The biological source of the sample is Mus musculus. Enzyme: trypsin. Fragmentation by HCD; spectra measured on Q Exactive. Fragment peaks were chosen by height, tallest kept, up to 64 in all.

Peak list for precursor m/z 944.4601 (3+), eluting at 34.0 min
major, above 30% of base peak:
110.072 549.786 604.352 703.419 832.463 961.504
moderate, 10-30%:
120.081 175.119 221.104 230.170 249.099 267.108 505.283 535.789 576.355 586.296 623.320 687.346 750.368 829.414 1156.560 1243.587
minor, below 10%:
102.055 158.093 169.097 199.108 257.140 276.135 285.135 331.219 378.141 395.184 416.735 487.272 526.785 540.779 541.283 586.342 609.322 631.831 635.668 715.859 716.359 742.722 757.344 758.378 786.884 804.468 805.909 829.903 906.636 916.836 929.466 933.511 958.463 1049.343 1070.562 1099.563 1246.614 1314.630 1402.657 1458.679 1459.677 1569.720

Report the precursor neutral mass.
Subtract 1.00728 from the m/z and multiply the result by 3: 2830.358 Da.

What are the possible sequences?
[+229.1629]-TSSVVEEHFQGSASPTEAATPAAGDR
P(correct): 99%

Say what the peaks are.
175.12 y_1, 586.30 y_6, 687.35 y_7, 758.38 y_8, 829.41 y_9, 958.46 y_10, 1156.56 y_12, 1243.59 y_13, 1314.63 y_14, 1458.68 y_16, 331.22 b_1, 505.28 b_3, 604.35 b_4, 703.42 b_5, 832.46 b_6, 961.50 b_7, 549.79 b_8²⁺, 623.32 b_9²⁺, 715.86 b_11²⁺, 158.09 y_1-NH3, 285.14 y_6-NH3²⁺, 1569.72 y_17-NH3, 487.27 b_3-H2O, 586.34 b_4-H2O, 540.78 b_8-H2O²⁺, 750.37 b_12-H2O²⁺, 829.90 b_14-NH3²⁺, 576.36 a_4, 804.47 a_6, 933.51 a_7, 169.10 int PA, 199.11 int PT, 249.10 int EH-H2O, 267.11 int EH, 276.14 int FQ, 102.06 imm. E, 110.07 imm. H, 120.08 imm. F, 230.17 tag ion, 541.28 b_8-H2O²⁺ isotope, 1459.68 y_16 isotope

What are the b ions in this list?
b1, b3, b4, b5, b6, b7, b8, b9 and b11.

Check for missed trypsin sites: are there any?
Missed sites: 0.

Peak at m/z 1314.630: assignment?
That peak, m/z 1314.630, is y_14: the last 14 residues (ASPTEAATPAAGDR), charge 1+.

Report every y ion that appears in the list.
y1, y6, y7, y8, y9, y10, y12, y13, y14 and y16.